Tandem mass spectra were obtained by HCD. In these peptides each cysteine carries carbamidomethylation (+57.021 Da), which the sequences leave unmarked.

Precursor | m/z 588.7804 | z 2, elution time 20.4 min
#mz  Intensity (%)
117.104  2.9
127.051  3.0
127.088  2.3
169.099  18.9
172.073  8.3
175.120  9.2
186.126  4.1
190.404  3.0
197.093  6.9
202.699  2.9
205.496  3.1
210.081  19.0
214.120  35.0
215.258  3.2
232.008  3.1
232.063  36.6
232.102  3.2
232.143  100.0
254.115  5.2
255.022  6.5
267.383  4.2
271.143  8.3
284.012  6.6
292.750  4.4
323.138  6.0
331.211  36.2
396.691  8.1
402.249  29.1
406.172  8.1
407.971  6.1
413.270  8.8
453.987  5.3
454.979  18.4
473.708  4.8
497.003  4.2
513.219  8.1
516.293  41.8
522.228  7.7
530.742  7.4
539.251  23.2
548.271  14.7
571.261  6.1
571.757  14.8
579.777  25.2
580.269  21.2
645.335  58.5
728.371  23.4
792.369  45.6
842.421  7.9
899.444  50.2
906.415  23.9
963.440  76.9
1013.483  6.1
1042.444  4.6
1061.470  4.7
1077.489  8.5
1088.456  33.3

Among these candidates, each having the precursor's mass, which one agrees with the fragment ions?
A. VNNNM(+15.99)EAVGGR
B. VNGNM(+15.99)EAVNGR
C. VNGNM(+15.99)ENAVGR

C = VNGNM(+15.99)ENAVGR. Matches among the b and y ions: 6 for A, 12 for B and 14 for C.

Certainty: 99%
Ions assigned: int(NG) (172.073) | y1 (175.120) | a2 (186.126) | b2-NH3 (197.093) | b2 (214.120) | y2 (232.143) | b3-NH3 (254.115) | b3 (271.143) | y3 (331.211) | y7 2+ (396.691) | y4 (402.249) | y9-NH3 2+ (473.708) | y5 (516.293) | y10 2+ (539.251) | p-H2O 2+ (579.777) | p-NH3 2+ (580.269) | y6 (645.335) | y7-CH4SO (728.371) | y7 (792.369) | y8-CH4SO (842.421) | y9-CH4SO (899.444) | y8 (906.415) | y9 (963.440) | y10-CH4SO (1013.483) | y10 (1077.489)